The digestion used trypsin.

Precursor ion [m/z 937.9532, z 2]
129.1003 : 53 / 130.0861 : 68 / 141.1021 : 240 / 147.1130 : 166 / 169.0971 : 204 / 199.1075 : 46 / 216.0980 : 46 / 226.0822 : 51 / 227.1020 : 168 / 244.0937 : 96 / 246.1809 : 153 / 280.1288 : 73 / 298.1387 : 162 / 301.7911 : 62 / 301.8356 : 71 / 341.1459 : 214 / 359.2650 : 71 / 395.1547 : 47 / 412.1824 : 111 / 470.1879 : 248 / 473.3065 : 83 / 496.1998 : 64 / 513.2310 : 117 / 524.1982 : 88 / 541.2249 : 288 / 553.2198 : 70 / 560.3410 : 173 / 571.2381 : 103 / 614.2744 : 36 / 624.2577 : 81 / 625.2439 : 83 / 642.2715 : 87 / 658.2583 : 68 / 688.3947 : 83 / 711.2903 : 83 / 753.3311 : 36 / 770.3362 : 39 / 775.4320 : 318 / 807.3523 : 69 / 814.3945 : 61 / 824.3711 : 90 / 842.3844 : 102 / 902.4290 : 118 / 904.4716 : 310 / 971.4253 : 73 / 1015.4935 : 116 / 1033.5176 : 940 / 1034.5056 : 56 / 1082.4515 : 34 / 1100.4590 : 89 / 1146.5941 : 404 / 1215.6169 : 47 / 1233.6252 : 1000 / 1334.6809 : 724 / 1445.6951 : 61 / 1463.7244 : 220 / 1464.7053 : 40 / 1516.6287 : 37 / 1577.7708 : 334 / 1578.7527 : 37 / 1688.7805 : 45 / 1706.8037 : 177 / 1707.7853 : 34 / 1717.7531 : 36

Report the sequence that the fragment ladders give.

Neutral precursor mass: 1873.892 Da, from m/z 937.9532 at charge 2+.

y ladder, starting at 19.018 for water plus a proton, read from the C-terminus:
y1 147.1130: +128.0952 = K
y2 246.1809: +99.0679 = V
y3 359.2650: +113.0841 = L/I
y4 473.3065: +114.0415 = N
y5 560.3410: +87.0345 = S
y6 688.3947: +128.0537 = Q
y7 775.4320: +87.0373 = S
y8 904.4716: +129.0396 = E
y9 1033.5176: +129.0460 = E
y10 1146.5941: +113.0765 = L/I
y11 1233.6252: +87.0311 = S
y12 1334.6809: +101.0557 = T
y13 1463.7244: +129.0435 = E
y14 1577.7708: +114.0464 = N
y15 1706.8037: +129.0329 = E
Step from the last y ion to MH+: 168.10 = a gap, perhaps A + P

b ladder (N-terminus first), start = proton (1.007):
b2 169.0971: +168.0898 = a gap, perhaps A + P
b3 298.1387: +129.0416 = E
b4 412.1824: +114.0437 = N
b5 541.2249: +129.0425 = E
b6 642.2715: +101.0466 = T
b8 842.3844: +200.1129 = a gap, perhaps L/I + S, or T + V
b9 971.4253: +129.0409 = E
b10 1100.4590: +129.0337 = E
b 1516.6287: +416.1697 = a gap, not read here
From: last b ion; to: whole peptide (MH+ - H2O); difference: 340.26 = a gap, not read here

These singly charged ions give only part of the sequence: (168.0898 Da)ENETSLEESQSNLVK. Read L as L or I.

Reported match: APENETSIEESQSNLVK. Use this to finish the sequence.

The gap of 168.0898 is AP, calculated 168.090.
Its calculated mass is 1873.891 Da, and the precursor gives 1873.892.

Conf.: very high
Labelled peaks: 129.1003 [y_1-H2O] | 130.0861 [y_1-NH3] | 141.1021 [a_2] | 147.1130 [y_1] | 169.0971 [b_2] | 199.1075 [internal PE-CO] | 216.0980 [internal SQ] | 226.0822 [internal EN-H2O] | 227.1020 [internal PE] | 244.0937 [internal EN] | 246.1809 [y_2] | 280.1288 [b_3-H2O] | 298.1387 [b_3] | 341.1459 [internal PEN] | 359.2650 [y_3] | 395.1547 [b_4-NH3] | 412.1824 [b_4] | 470.1879 [internal PENE] | 473.3065 [y_4] | 513.2310 [a_5] | 524.1982 [b_5-NH3] | 541.2249 [b_5] | 560.3410 [y_5] | 571.2381 [internal PENET] | 614.2744 [a_6] | 624.2577 [b_6-H2O] | 625.2439 [b_6-NH3] | 642.2715 [b_6] | 688.3947 [y_6] | 711.2903 [b_7-H2O] | 775.4320 [y_7] | 814.3945 [a_8] | 824.3711 [b_8-H2O] | 842.3844 [b_8] | 902.4290 [y_16²⁺] | 904.4716 [y_8] | 971.4253 [b_9] | 1015.4935 [y_9-H2O] | 1033.5176 [y_9] | 1082.4515 [b_10-H2O] | 1100.4590 [b_10] | 1146.5941 [y_10] | 1215.6169 [y_11-H2O] | 1233.6252 [y_11] | 1334.6809 [y_12] | 1445.6951 [y_13-H2O] | 1463.7244 [y_13] | 1516.6287 [b_14] | 1577.7708 [y_14] | 1688.7805 [y_15-H2O] | 1706.8037 [y_15]